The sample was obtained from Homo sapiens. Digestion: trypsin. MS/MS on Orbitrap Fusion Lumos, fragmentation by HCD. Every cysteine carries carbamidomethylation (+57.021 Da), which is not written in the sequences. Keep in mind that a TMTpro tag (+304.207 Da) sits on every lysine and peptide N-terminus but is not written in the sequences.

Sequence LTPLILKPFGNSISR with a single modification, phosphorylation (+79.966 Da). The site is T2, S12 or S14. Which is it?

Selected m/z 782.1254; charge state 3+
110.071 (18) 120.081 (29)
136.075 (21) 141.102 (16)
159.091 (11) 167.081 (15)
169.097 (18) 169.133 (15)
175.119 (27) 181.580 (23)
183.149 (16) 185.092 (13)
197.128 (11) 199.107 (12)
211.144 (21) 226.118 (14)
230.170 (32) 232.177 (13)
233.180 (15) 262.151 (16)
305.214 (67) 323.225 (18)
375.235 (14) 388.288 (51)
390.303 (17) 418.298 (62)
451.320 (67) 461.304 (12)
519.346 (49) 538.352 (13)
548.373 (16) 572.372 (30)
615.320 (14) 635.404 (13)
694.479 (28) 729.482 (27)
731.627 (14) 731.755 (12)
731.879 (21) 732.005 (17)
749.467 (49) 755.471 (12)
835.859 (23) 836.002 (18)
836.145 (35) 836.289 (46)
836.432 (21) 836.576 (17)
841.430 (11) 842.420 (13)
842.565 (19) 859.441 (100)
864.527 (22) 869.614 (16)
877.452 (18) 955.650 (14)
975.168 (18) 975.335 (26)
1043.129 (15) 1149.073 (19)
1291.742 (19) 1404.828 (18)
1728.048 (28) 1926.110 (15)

Modification site S12, peptide LTPLILKPFGNS(+79.97)ISR. y2 at 262.151 and y3 at 375.235 can be explained by S12 but not by S14. b2 at 519.346, b7^2+ at 694.479 and b4 at 729.482: consistent with S12, not with T2.

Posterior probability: 99%
Fragment annotation: 120.08 immonium F, 175.12 y1, 262.15 y2, 305.21 tag ion, 375.24 y3, 390.30 a1, 418.30 b1, 519.35 b2, 615.32 y6-98, 694.48 b7^2+, 729.48 b4, 749.47 precursor-98^3+, 842.57 b5, 859.44 y8-98, 864.53 y13-98^2+, 869.61 internal-PLILK, 955.65 b6, 1291.74 y9-98, 1404.83 y10-98, 1728.05 y13-98